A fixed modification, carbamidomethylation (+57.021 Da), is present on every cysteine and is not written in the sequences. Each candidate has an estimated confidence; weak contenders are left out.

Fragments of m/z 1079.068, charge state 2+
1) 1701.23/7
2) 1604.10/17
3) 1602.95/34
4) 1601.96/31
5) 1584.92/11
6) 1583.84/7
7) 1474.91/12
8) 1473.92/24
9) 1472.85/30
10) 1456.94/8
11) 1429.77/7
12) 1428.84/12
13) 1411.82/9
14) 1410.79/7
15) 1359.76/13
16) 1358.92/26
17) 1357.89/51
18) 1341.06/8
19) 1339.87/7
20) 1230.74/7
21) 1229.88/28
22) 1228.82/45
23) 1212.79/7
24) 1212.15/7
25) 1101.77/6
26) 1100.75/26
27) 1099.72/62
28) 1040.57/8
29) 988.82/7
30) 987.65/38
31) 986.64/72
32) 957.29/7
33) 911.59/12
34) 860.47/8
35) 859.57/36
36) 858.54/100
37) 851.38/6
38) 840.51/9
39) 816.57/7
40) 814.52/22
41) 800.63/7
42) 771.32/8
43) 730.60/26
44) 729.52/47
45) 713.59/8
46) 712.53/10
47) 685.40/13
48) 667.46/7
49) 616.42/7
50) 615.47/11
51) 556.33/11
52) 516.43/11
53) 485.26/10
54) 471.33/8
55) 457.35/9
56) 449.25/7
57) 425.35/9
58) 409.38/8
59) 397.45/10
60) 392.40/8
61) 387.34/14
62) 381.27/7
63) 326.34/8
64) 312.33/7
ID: LLETVEDEELKENVEVIR (very high)
Molecular formula: C93H157N23O35; Theoretical neutral mass: 2156.1212 Da; Order not fixed by the main ion series: L1-T4, V16-R18
Fragment ions: 387.34 -> y3 | 457.35 -> b4 | 516.43 -> y4 | 556.33 -> b5 | 615.47 -> y5 | 667.46 -> b6-H2O | 685.40 -> b6 | 712.53 -> y6-NH3 | 729.52 -> y6 | 730.60 -> y6 isotope | 800.63 -> b7 | 840.51 -> y7-H2O | 858.54 -> y7 | 859.57 -> y7 isotope | 911.59 -> b8-H2O | 986.64 -> y8 | 987.65 -> y8 isotope | 1040.57 -> b9-H2O | 1099.72 -> y9 | 1100.75 -> y9 isotope | 1228.82 -> y10 | 1229.88 -> y10 isotope | 1339.87 -> y11-H2O | 1357.89 -> y11 | 1358.92 -> y11 isotope | 1410.79 -> b12-H2O | 1411.82 -> b12-NH3 | 1428.84 -> b12 | 1429.77 -> b12 isotope | 1472.85 -> y12 | 1473.92 -> y12 isotope | 1583.84 -> y13-H2O | 1584.92 -> y13-NH3 | 1601.96 -> y13 | 1602.95 -> y13 isotope

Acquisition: The specimen is from Gallus gallus. For digestion, trypsin was used. Mass spectrometer used: LTQ Orbitrap Velos. Fragment masses are of low resolution, good to about 0.5 m/z.